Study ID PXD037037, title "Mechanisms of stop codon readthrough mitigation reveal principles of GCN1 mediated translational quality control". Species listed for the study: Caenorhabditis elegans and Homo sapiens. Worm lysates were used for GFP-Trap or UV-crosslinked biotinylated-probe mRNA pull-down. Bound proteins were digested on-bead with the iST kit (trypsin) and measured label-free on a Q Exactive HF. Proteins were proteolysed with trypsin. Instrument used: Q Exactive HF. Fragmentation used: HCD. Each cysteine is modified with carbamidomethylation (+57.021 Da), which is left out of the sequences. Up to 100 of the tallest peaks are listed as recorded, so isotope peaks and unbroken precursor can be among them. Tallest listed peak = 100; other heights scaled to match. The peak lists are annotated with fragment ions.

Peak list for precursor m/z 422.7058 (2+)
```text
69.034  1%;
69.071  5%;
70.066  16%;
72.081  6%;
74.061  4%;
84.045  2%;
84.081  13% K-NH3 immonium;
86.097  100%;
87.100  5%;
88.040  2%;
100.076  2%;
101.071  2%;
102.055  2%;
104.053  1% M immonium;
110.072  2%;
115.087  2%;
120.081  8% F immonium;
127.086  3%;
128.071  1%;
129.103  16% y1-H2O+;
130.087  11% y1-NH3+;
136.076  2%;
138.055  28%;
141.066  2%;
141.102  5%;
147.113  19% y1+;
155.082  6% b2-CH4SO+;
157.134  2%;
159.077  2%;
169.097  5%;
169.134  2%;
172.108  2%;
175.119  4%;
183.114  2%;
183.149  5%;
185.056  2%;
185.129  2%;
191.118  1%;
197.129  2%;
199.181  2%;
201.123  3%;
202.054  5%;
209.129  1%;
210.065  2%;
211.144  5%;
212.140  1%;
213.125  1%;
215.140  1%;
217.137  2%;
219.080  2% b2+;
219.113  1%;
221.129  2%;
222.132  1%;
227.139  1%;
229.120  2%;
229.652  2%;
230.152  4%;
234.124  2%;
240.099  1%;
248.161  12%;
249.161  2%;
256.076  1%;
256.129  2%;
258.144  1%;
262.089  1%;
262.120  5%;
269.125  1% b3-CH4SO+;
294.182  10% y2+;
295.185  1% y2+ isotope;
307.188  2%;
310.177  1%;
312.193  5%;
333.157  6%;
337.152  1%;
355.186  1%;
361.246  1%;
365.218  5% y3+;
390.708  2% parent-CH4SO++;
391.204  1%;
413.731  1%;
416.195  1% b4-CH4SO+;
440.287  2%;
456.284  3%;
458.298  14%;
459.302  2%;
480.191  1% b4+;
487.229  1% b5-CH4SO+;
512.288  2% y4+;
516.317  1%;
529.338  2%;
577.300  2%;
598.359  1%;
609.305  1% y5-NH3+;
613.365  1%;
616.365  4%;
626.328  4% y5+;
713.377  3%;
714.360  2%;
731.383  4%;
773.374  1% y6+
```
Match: AM[Oxidation]NFAFK
ID confidence: high
Alternative assignments: n/a
Modified residues: oxidation on M2
Molecular formula: C39H57N9O10S
Intensity explained: 24%
Bonds covered: 6 of 6
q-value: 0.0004
Stretches of unproven order: none